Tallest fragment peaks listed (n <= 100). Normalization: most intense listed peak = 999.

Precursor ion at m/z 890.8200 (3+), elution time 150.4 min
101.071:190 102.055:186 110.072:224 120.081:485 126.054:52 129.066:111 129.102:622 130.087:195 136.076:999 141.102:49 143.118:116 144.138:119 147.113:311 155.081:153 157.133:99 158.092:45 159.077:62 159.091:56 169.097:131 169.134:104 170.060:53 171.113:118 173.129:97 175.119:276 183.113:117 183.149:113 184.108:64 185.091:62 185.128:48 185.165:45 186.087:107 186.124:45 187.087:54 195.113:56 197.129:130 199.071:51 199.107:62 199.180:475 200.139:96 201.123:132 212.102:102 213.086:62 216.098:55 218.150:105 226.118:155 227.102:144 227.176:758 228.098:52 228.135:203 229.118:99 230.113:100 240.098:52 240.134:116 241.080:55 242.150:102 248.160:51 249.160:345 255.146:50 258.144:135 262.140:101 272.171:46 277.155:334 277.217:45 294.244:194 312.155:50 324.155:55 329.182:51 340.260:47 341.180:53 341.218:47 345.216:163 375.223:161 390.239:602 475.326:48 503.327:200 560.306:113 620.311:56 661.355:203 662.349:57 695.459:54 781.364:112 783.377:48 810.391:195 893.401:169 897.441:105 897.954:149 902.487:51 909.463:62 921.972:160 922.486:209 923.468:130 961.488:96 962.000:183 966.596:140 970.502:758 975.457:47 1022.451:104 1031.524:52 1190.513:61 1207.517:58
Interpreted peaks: 147.113 [y1] | 262.140 [y2] | 375.223 [y3] | 560.306 [y5] | 661.355 [y6] | 902.487 [y8] | 1031.524 [y9] | 921.972 [y16++] | 970.502 [y17++] | 227.176 [b2] | 390.239 [b3] | 503.327 [b4] | 129.102 [y1-H2O] | 130.087 [y1-NH3] | 961.488 [y17-H2O++] | 962.000 [y17-NH3++] | 199.180 [a2] | 475.326 [a4] | 324.155 [internal PPE] | 329.182 [internal TQV] | 341.218 [internal ILN] | 101.071 [imm Q] | 102.055 [imm E] | 136.076 [imm Y]
Possible sequences:
1) LLYILNPPETQVEKEQITGQIDK selected as M+1: 0.90
PTMs: none
Elemental formula: C120H197N29O39
Monoisotopic mass: 2668.4323 Da
Explained intensity: 45%
Cleavages seen: 12 of 22
Source protein: E3 ubiquitin-protein ligase RBBP6 (RBBP6, Q7Z6E9)
Residues: 1587-1609
Protein's organism: Homo sapiens
Order taken from the database: L5-N6, P8-K14, Q16-I17, G19-Q20

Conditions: The biological source of the sample is Homo sapiens. Sample details: material: peripheral blood mononuclear cells; treatment: inflammatory stimulation; extract: nuclear proteins; method: Q Exactive LC-MS/MS. Peptides were produced with trypsin as the protease. Fragmentation | HCD.